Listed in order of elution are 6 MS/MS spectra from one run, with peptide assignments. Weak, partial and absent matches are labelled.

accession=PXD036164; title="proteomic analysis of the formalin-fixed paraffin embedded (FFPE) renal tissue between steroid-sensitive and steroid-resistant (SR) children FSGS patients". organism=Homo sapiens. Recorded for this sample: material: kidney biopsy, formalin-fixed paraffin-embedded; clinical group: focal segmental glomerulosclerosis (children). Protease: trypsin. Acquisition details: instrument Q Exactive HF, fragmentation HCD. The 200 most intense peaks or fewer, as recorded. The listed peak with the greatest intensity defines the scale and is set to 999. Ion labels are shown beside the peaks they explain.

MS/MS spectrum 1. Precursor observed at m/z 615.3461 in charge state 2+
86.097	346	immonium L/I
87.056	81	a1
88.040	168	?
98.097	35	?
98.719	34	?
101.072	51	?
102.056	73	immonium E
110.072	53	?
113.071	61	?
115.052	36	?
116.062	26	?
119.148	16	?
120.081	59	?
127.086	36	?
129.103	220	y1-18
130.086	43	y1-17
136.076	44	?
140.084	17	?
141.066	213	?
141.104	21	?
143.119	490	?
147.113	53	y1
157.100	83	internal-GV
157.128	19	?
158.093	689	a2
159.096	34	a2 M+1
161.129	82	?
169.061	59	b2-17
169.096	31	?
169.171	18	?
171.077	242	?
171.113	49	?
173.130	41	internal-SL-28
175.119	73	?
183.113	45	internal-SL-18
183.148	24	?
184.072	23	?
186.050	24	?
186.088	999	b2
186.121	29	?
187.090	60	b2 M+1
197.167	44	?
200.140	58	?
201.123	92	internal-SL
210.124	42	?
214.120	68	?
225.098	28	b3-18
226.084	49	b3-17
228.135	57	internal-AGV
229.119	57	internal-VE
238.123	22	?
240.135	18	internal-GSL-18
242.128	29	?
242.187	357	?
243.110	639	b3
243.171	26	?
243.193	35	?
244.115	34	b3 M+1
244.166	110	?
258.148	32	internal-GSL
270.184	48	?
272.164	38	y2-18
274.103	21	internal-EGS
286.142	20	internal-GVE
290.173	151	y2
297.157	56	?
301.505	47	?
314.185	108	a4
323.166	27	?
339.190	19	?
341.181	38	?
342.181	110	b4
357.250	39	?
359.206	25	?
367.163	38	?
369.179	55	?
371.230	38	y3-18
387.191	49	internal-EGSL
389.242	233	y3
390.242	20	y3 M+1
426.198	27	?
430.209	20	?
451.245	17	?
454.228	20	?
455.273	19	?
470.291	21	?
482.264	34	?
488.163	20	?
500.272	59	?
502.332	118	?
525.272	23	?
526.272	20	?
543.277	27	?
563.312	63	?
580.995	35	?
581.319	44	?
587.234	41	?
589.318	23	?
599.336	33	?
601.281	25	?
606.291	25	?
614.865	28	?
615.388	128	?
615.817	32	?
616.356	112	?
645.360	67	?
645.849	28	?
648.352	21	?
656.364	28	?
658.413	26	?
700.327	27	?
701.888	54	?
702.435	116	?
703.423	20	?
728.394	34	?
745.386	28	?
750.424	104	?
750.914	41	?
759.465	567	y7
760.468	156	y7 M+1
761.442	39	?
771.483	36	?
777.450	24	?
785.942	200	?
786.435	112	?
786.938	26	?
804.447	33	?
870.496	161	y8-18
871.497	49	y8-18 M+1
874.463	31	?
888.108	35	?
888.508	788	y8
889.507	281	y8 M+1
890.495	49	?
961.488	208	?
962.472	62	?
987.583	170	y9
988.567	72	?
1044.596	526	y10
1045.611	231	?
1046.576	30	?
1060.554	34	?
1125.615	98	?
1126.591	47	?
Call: NAGVEGSLIVE[Methyl]K
Confidence: 0.85
Alternative assignments: anything else, 0.15
Observed mass: 1228.678 Da

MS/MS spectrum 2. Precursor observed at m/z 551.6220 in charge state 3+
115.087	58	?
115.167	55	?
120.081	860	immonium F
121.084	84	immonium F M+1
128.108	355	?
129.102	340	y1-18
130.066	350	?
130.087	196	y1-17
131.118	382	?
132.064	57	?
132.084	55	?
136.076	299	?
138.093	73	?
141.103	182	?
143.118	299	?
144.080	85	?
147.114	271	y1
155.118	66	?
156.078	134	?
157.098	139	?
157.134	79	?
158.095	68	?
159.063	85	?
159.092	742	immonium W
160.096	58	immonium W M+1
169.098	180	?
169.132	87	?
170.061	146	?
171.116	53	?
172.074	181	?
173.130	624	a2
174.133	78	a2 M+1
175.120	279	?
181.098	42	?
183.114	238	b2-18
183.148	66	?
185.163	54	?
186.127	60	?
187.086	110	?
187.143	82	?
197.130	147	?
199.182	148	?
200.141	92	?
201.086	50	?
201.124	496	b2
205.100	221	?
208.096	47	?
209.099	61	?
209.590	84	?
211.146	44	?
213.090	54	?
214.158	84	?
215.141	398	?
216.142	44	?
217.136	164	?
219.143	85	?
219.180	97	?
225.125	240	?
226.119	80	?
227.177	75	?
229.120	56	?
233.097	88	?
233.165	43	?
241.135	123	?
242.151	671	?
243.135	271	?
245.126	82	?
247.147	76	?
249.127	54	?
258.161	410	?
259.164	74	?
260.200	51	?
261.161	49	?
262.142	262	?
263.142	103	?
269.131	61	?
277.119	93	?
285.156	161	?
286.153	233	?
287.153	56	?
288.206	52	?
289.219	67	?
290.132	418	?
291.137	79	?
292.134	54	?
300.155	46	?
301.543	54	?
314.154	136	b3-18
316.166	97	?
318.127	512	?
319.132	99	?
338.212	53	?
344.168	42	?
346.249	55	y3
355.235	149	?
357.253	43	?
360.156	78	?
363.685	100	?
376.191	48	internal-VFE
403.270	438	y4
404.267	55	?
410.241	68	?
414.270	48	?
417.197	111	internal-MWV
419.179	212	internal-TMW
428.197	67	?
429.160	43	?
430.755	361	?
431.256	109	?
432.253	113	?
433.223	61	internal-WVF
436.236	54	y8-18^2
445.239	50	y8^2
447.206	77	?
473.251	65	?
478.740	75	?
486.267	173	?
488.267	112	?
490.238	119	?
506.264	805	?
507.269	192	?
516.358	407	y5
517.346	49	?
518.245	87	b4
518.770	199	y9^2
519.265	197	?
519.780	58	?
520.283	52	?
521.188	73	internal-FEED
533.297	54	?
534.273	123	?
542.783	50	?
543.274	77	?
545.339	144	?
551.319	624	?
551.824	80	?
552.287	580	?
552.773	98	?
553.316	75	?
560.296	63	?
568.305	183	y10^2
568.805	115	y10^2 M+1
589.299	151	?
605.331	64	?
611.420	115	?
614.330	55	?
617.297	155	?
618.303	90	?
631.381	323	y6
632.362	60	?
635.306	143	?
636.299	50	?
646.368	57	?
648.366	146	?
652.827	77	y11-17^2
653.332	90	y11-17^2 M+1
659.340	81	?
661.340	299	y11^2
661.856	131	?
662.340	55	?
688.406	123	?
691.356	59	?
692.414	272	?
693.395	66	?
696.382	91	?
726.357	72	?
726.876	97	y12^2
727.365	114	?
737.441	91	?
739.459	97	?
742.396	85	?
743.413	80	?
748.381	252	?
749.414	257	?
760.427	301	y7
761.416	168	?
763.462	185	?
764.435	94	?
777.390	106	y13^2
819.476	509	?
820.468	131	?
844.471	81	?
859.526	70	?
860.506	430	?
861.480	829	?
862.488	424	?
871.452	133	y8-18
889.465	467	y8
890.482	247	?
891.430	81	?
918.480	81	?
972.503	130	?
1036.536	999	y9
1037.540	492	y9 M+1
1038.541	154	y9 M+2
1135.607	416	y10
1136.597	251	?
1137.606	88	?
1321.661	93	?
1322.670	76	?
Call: VTMWVFEEDIGGK[Methyl]K
Confidence: 0.85
Alternative assignments: anything else, 0.15
Observed mass: 1651.844 Da

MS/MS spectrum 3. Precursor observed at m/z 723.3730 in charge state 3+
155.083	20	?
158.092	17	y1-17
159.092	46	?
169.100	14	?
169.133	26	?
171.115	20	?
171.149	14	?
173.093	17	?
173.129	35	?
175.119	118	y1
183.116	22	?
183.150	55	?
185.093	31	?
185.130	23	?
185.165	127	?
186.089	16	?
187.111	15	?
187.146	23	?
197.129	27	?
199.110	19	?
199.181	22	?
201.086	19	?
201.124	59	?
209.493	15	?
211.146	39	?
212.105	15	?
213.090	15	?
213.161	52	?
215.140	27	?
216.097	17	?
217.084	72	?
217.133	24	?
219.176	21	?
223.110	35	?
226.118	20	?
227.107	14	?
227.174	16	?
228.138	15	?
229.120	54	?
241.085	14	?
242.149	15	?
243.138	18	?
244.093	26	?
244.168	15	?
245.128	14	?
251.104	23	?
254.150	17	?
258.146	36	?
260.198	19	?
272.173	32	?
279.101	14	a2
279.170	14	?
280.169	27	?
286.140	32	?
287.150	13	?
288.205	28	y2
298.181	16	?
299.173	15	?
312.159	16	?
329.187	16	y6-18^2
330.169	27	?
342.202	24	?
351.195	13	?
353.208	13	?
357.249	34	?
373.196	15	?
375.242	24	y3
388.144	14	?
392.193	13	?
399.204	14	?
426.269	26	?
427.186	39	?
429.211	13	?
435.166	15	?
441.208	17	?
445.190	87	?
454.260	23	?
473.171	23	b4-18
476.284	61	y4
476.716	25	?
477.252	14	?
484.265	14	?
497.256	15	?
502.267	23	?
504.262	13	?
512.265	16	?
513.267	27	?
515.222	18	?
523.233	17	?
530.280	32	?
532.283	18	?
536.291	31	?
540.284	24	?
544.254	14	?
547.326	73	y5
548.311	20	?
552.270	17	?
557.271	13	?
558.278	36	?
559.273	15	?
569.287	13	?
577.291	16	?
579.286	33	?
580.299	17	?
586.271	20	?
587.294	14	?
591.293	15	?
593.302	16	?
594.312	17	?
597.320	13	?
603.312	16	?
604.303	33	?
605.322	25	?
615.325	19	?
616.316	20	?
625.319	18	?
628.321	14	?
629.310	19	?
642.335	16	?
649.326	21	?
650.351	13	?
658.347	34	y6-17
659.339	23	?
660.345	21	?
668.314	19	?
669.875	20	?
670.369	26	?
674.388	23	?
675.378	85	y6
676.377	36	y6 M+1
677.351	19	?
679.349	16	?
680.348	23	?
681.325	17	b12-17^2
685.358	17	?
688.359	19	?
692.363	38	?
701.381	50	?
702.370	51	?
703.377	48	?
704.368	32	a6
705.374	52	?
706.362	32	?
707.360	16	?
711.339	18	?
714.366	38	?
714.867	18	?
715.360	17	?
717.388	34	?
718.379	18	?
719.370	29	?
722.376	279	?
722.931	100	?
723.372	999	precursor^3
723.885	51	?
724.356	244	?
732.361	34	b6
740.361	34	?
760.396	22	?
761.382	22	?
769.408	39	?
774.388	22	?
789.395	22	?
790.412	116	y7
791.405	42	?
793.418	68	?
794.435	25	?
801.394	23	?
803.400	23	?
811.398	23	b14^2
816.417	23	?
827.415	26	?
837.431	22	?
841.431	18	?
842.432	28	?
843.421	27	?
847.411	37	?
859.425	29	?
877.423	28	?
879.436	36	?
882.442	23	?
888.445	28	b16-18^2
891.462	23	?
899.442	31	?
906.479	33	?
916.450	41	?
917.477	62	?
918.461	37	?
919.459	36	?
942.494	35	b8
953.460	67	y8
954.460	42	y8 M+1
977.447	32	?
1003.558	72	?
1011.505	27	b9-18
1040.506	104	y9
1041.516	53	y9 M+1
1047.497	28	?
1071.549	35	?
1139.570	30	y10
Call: [Formyl]-YDPSLKPLSVSYDQATSLR
Confidence: 0.60
Alternative assignments: YDPSLK[Formyl]PLSVSYDQATSLR, 0.20; anything else, 0.20
The site of the modification is ambiguous.
Observed mass: 2167.097 Da

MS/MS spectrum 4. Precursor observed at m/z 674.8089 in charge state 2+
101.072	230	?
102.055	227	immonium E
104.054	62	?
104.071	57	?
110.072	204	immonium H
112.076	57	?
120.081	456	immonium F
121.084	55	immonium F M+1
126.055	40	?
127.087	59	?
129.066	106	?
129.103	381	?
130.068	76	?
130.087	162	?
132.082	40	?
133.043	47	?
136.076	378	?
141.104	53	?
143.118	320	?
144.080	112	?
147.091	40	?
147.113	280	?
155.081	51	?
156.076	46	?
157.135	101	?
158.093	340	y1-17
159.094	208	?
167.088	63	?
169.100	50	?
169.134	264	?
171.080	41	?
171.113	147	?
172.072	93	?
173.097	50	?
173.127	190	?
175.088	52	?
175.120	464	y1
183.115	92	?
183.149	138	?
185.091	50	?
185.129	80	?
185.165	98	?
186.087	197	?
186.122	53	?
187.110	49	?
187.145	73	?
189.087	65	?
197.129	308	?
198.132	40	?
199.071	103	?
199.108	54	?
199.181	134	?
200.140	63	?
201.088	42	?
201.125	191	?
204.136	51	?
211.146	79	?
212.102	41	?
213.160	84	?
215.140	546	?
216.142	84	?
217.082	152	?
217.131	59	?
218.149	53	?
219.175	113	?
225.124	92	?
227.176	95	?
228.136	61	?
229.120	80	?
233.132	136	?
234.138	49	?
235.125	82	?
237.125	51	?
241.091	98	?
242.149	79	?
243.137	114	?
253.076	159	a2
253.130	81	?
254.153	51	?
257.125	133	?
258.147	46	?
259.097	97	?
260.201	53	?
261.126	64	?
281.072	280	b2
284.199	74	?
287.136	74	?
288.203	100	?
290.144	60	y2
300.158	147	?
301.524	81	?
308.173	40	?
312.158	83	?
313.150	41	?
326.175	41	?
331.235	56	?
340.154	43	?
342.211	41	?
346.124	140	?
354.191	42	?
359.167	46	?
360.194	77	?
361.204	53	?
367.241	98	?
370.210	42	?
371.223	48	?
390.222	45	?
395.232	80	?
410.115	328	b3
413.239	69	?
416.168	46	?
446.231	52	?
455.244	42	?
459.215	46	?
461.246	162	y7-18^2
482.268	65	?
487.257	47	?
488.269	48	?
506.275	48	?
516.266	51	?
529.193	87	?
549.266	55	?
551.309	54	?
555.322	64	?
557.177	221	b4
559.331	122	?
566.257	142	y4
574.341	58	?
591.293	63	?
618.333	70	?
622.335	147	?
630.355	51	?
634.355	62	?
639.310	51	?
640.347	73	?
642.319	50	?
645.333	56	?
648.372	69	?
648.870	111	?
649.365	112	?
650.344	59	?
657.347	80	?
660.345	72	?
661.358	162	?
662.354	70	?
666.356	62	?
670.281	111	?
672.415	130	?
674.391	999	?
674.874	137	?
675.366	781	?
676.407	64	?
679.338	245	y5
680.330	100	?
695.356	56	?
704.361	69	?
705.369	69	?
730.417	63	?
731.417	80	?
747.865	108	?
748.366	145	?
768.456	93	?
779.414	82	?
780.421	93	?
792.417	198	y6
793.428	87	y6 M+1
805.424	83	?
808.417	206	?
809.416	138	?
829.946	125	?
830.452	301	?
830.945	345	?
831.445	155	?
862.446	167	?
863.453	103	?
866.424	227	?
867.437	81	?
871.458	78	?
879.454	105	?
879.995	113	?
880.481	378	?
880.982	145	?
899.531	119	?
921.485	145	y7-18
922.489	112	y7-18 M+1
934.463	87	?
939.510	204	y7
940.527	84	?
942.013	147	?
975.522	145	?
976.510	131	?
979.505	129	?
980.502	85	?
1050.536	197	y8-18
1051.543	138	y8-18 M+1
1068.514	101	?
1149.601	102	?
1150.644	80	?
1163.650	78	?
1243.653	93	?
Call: C[Pyro-carbamidomethyl]HEFLIFEDR
Confidence: 0.70
Alternative assignments: anything else, 0.30
Observed mass: 1347.603 Da

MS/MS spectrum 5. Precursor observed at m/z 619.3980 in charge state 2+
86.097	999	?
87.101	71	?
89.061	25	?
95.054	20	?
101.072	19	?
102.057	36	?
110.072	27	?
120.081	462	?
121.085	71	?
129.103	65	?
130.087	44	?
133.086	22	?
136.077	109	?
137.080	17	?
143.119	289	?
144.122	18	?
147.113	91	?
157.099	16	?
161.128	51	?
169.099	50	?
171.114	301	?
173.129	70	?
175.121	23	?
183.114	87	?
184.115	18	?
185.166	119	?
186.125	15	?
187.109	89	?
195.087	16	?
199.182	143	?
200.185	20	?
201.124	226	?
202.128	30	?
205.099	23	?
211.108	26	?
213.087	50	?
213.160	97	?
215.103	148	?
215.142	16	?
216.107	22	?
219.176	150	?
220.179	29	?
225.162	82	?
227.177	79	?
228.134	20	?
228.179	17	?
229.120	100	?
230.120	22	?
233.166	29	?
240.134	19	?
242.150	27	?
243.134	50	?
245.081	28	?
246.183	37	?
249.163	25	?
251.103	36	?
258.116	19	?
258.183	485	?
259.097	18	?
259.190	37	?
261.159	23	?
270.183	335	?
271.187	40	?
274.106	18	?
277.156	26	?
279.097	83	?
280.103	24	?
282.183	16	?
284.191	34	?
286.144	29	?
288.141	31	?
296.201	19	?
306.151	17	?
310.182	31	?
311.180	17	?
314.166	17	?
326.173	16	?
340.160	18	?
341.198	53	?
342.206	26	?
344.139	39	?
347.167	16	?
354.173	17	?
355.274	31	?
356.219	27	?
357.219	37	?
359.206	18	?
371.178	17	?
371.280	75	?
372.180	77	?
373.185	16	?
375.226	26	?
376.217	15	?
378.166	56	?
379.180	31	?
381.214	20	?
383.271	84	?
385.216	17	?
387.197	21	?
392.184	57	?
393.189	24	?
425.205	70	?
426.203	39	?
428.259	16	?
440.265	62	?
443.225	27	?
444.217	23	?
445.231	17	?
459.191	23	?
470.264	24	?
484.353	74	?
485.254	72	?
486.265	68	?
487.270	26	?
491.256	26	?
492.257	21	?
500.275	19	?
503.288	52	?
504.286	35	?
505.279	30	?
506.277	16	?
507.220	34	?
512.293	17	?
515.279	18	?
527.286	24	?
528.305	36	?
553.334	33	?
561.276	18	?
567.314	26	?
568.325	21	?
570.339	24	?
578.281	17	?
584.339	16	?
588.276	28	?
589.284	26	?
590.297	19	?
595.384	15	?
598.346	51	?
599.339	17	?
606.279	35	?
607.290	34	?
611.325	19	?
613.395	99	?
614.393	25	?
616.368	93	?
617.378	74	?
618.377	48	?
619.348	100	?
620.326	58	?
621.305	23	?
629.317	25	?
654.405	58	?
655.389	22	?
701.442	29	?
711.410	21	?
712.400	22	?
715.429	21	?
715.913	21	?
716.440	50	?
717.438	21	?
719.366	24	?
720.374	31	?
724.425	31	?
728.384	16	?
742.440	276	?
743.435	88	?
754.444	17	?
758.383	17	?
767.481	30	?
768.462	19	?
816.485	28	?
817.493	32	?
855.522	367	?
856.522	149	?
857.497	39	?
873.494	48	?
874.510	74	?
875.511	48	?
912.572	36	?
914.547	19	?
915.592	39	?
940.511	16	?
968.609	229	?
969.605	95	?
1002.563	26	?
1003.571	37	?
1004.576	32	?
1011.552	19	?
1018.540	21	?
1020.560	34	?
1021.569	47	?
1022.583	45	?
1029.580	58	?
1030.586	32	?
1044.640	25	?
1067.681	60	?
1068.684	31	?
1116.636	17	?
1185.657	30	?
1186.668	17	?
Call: none found
Observed mass: 1236.781 Da

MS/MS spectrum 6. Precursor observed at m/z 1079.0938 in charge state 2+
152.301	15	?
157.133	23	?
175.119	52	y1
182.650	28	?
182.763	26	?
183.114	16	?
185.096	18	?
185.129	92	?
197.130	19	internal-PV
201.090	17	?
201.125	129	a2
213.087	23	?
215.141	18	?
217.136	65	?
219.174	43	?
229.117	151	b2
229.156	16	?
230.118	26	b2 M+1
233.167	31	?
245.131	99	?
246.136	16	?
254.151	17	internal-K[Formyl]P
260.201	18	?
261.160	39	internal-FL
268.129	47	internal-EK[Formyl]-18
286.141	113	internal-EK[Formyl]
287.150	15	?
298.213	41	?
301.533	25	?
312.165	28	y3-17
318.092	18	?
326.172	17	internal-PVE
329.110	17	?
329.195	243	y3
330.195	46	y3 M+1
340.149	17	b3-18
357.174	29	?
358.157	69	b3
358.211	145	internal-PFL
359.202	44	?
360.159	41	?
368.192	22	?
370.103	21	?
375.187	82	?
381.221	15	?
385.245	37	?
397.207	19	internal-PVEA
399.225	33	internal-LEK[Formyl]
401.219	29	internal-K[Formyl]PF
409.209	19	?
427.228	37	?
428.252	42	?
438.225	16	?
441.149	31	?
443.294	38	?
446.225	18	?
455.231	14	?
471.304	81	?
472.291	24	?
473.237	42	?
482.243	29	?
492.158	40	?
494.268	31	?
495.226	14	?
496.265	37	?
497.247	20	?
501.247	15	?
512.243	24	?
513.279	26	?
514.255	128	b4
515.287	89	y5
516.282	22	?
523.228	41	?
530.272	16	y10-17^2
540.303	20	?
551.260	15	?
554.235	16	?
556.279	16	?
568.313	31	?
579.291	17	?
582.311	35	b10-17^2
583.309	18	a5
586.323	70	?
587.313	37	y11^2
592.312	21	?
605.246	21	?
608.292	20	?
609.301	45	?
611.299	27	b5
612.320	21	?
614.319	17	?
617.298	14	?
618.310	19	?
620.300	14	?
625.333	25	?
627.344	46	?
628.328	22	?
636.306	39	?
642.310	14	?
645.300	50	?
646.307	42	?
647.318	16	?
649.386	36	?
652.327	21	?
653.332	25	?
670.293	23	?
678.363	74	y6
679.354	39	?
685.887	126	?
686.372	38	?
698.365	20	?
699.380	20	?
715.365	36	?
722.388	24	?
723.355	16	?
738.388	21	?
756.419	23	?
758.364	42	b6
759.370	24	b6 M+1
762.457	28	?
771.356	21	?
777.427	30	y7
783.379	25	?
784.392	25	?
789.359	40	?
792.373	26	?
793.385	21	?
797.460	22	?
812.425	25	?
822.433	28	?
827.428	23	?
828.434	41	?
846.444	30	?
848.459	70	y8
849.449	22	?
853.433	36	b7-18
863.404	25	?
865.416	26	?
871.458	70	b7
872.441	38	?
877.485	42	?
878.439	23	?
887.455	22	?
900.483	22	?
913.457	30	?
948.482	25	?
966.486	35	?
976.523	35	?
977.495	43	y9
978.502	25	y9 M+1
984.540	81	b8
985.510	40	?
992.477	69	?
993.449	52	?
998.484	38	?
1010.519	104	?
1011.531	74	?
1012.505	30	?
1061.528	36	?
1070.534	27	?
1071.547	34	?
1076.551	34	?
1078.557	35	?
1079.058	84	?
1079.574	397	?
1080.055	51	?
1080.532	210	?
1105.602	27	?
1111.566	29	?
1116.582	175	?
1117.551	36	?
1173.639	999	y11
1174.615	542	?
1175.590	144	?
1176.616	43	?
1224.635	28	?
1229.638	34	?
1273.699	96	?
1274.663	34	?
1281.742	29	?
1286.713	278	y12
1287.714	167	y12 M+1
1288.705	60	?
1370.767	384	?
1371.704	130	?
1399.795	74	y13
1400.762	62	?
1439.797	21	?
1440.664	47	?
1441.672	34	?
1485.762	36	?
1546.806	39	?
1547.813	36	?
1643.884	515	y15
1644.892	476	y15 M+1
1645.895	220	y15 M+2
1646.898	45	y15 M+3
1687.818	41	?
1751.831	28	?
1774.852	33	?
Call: DLEK[Formyl]PFLLPVEAVYSVPGR
Confidence: 0.90
Observed mass: 2156.173 Da